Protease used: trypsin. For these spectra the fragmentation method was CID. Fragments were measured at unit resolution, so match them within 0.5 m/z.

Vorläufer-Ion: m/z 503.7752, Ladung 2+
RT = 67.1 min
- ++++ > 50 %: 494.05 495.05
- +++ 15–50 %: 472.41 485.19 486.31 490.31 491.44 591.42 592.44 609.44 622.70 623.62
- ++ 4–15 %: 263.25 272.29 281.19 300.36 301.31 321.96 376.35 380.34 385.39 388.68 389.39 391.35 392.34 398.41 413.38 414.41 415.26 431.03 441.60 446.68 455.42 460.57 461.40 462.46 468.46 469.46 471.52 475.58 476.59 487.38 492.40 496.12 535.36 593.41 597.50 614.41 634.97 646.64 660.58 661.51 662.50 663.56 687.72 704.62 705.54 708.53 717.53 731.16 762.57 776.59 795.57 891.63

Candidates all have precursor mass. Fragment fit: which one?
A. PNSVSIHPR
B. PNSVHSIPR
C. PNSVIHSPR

Option B: PNSVHSIPR. Compare the matched b and y ions: 7 for A, 10 for B and 7 for C.

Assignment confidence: near certain
Peak annotations: 272.29 = y2, 281.19 = b3-H2O, 380.34 = b4-H2O, 385.39 = y3, 398.41 = b4 or y7(2+), 455.42 = y8(2+) or y4-NH3, 472.41 = y4, 535.36 = b5, 591.42 = y5-H2O, 592.44 = y5-NH3, 593.41 = y5-NH3 isotope, 609.44 = y5, 708.53 = y6, 717.53 = b7-H2O, 795.57 = y7, 891.63 = y8-H2O